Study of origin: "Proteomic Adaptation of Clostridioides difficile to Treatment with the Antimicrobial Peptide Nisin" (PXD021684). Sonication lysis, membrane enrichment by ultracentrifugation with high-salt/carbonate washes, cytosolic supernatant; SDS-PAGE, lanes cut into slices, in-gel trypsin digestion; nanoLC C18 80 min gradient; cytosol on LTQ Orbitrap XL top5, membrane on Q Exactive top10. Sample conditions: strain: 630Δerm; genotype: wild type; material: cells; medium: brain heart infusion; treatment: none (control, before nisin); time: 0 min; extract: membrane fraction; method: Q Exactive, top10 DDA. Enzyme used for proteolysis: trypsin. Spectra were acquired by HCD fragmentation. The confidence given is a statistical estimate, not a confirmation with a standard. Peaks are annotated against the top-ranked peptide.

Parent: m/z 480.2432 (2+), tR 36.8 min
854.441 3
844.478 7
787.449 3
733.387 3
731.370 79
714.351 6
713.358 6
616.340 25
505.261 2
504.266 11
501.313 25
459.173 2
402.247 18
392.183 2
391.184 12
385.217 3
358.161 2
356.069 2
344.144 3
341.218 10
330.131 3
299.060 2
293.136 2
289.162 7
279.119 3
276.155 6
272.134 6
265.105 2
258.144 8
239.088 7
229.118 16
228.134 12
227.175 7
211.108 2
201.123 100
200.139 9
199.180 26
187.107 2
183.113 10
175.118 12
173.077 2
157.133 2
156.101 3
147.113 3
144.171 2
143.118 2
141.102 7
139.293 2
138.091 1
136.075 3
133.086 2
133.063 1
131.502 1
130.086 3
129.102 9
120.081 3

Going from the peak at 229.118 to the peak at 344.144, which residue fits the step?
Measured gap 115.026 versus residue mass 115.027: a match to aspartate (D).

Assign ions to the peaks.
175.118	y1 +R
289.162	y2 +N
402.247	y3 +L
501.313	y4 +V
616.340	y5 +D
731.370	y6 +D
229.118	b2 +DL
344.144	b3 +D
459.173	b4 +D
272.134	y2-NH3
385.217	y3-NH3
713.358	y6-H2O
211.108	b2-H2O
201.123	a2
200.139	internal LN-CO
228.134	internal LN
330.131	internal DDV

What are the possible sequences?
DLDDVLNR
Chance of being right: 0.99

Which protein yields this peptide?
Phage protein (CD630_09050, Q18A99), residues 417 to 424.

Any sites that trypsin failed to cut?
Count: 0.